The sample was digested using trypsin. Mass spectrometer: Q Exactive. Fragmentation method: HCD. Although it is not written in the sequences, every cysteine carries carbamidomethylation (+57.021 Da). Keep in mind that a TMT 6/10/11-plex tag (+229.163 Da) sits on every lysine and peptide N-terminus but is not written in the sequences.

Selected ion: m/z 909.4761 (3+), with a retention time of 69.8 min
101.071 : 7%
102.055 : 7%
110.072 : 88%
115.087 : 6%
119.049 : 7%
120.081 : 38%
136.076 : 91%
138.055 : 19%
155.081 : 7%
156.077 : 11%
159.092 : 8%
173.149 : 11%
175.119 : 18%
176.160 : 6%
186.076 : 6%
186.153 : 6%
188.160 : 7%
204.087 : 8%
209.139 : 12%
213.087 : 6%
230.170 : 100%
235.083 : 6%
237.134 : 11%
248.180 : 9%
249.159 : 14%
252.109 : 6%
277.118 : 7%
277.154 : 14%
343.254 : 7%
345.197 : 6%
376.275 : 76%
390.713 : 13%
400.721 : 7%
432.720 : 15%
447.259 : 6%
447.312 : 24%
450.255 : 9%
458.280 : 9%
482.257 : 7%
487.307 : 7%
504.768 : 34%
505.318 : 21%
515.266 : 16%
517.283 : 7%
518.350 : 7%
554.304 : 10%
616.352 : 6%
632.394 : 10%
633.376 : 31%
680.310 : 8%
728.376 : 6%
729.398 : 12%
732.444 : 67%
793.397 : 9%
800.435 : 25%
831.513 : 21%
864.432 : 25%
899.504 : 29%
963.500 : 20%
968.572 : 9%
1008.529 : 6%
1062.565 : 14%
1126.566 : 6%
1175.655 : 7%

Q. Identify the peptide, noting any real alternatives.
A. M[+15.9949]SDTLAVYIFEENHVVQEK (high)

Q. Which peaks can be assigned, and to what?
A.
m/z 376.275: y1
m/z 505.318: y2
m/z 633.376: y3
m/z 732.444: y4
m/z 831.513: y5
m/z 968.572: y6
m/z 680.310: b4
m/z 793.397: b5
m/z 864.432: b6
m/z 963.500: b7
m/z 1126.566: b8
m/z 487.307: y2-H2O
m/z 616.352: y3-NH3
m/z 515.266: b3-CH4SO
m/z 729.398: b5-CH4SO
m/z 800.435: b6-CH4SO
m/z 899.504: b7-CH4SO
m/z 1062.565: b8-CH4SO
m/z 1175.655: b9-CH4SO
m/z 209.139: internal-HV-CO
m/z 237.134: internal-HV
m/z 249.159: internal-YI-CO
m/z 252.109: internal-NH
m/z 277.118: internal-FE
m/z 277.154: internal-YI
m/z 447.259: internal-LAVY
m/z 101.071: imm Q
m/z 102.055: imm E
m/z 110.072: imm H
m/z 120.081: imm F
m/z 136.076: imm Y
m/z 230.170: tag ion

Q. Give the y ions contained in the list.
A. y1, y2, y3, y4, y5 and y6.

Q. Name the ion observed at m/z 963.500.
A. m/z 963.500 is b7: the first 7 residues (MSDTLAV), charge 1+.

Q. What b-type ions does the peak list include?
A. b4, b5, b6, b7 and b8.

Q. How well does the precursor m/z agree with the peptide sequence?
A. The theoretical value, m/z 909.4752, yields a relative error of +1.0 ppm.